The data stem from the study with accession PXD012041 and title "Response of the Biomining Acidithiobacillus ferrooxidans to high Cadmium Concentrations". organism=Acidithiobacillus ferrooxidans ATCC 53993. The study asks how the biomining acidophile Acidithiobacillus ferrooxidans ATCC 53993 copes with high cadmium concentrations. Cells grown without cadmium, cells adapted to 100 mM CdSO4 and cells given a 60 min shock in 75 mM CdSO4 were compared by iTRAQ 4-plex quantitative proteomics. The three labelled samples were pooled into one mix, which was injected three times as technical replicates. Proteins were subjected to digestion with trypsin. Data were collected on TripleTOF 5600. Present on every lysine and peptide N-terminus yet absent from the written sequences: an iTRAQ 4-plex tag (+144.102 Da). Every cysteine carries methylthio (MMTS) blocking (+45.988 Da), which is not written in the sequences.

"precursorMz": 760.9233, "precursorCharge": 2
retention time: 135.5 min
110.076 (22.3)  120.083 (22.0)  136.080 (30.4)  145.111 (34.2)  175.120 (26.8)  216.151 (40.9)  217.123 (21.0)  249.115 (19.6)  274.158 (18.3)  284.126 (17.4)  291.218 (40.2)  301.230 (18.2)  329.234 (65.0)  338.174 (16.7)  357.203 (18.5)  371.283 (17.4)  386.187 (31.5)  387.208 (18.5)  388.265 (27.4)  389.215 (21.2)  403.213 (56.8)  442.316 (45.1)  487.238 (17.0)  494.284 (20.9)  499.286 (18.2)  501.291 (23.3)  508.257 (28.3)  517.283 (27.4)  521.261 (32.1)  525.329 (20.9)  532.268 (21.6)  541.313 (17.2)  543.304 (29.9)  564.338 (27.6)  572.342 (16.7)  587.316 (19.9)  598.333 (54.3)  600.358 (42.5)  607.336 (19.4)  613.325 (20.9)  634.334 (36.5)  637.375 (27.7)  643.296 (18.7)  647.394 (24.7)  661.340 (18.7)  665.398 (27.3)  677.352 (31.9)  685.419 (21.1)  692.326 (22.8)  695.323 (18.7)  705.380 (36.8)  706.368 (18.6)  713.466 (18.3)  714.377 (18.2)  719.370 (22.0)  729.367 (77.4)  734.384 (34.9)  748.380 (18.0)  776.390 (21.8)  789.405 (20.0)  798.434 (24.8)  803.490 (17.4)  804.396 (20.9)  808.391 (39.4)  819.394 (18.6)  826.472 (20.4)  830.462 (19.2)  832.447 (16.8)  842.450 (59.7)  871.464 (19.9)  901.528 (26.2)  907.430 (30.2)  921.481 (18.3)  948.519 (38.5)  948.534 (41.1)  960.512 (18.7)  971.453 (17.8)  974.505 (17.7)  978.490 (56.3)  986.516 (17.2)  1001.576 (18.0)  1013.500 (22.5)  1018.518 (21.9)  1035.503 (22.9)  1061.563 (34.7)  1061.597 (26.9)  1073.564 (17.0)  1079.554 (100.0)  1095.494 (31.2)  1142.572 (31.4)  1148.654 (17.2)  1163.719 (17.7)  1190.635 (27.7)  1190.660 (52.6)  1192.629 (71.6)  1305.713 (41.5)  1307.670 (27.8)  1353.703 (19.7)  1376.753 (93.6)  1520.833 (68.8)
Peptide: ALLTGLLYEPMR [99%]
Modified residues: only the fixed ones; Formula: C67[13C]3H117N16[15N]O18S; Precursor mass error: -15.4 ppm; Share of listed intensity explained: 23%; Bond coverage: 9 of 11; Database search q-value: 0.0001; Protein: Uncharacterized protein (DN052_07885, A0A2W1K320); Protein positions: 18-29
Marked peaks: y1 at 175.12 | a2 at 301.23 | b2 at 329.23 | y3-NH3 at 386.19 | y3 at 403.21 | b3 at 442.32 | y5 at 695.32 | b6 at 713.47 | y6 at 808.39 | y7 at 921.48 | y8-H2O at 960.51 | y8 at 978.49 | y9-H2O at 1061.56 | y9 at 1079.55 | y10 at 1192.63 | y11 at 1305.71